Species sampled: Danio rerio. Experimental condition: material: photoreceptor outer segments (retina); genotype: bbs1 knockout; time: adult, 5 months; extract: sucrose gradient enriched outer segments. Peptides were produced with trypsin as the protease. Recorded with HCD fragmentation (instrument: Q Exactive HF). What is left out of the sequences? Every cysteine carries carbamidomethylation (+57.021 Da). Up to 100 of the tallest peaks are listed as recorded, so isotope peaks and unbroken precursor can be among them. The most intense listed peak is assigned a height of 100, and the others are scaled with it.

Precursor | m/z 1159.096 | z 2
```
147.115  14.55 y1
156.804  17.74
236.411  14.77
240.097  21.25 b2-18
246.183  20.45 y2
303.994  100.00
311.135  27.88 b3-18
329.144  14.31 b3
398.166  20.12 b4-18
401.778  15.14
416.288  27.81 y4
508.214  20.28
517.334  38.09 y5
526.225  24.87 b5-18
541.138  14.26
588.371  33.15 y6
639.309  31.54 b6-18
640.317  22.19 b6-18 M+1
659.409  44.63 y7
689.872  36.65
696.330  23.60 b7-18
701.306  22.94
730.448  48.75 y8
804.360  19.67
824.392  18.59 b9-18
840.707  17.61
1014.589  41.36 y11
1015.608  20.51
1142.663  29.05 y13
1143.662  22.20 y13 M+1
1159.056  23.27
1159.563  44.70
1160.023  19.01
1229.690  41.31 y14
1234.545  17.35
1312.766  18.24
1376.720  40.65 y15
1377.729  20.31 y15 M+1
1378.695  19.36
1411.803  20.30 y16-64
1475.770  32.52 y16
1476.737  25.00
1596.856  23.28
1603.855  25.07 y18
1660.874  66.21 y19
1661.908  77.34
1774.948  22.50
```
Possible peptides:
* EQASQLGGAVM(+15.99)SGAGNIAAATGLVK: 0.99
Mods: oxidation on M11
Chemical formula: C96H165N29O35S
Backbone bonds with an ion: 15 of 24
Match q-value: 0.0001
From protein: Beta-synuclein (sncb, Q7SX92)
Residues whose order the peaks leave open: E1-A3, S4-L6, G8-A9, G13-A14, G15-I17, G22-L23